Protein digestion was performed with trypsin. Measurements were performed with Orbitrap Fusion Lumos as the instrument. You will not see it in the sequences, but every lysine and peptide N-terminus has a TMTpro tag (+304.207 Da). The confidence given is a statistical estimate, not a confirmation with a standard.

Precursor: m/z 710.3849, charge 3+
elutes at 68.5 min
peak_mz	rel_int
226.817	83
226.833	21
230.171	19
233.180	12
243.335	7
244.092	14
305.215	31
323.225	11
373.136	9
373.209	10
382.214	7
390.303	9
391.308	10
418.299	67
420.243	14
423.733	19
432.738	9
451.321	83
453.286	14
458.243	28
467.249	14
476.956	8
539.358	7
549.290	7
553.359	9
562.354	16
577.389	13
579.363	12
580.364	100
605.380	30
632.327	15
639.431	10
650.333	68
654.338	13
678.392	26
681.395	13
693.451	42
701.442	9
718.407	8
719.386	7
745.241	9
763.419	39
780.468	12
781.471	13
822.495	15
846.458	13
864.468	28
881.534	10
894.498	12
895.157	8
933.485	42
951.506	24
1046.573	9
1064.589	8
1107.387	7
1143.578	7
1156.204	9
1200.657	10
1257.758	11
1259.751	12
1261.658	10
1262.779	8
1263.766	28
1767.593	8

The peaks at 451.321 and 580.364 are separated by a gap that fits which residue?
Difference 129.043, in line with glutamate (E) (residue mass 129.043).

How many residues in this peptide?
It has 13 residues.

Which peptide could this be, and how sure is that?
DETITSLNEEIEK (99%)

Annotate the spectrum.
int. NE 244.09
whole tag 305.22
int. NEE 373.14
b1 420.24
y1 451.32
b2 549.29
y2-18 562.35
y2 580.36
b3-18 632.33
b3 650.33
y3 693.45
b4 763.42
y4 822.50
b5-18 846.46
b5 864.47
b6-18 933.49
b6 951.51
b7-18 1046.57
b7 1064.59

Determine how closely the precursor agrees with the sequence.
m/z (calc) = 710.3872; error = -3.2 ppm.

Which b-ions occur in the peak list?
b1, b2, b3, b4, b5, b6 and b7.